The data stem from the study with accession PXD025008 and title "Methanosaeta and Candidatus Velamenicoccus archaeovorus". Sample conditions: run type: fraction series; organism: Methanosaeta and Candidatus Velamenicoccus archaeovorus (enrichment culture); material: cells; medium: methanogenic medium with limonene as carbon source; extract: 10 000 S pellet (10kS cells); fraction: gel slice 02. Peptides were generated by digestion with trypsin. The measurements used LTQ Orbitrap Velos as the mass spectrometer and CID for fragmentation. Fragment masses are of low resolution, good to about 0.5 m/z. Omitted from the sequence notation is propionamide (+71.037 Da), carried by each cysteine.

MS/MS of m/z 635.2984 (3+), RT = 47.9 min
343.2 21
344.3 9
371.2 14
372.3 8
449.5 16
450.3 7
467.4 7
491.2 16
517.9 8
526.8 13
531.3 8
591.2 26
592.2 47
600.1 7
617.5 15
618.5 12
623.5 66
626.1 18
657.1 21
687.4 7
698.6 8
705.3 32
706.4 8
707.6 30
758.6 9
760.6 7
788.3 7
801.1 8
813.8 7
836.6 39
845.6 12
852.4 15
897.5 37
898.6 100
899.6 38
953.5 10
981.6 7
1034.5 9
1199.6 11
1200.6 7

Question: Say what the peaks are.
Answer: y4 = 491.2, y5 = 592.2, y6 = 705.3, y7 = 852.4, y8 = 953.5, y15²⁺ = 845.6, b8 = 788.3, b10²⁺ = 526.8, b11 = 1199.6, b12²⁺ = 657.1, b13²⁺ = 707.6, y15-H2O²⁺ = 836.6, b9-H2O²⁺ = 467.4, b10-H2O = 1034.5, b10-H2O²⁺ = 517.9, b11-H2O²⁺ = 591.2, a6 = 531.3, y6 13C = 706.4

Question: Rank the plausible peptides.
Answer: {"LTATDGQTYTFITDNDK": "90%"}

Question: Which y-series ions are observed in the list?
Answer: y4, y5, y6, y7, y8 and y15.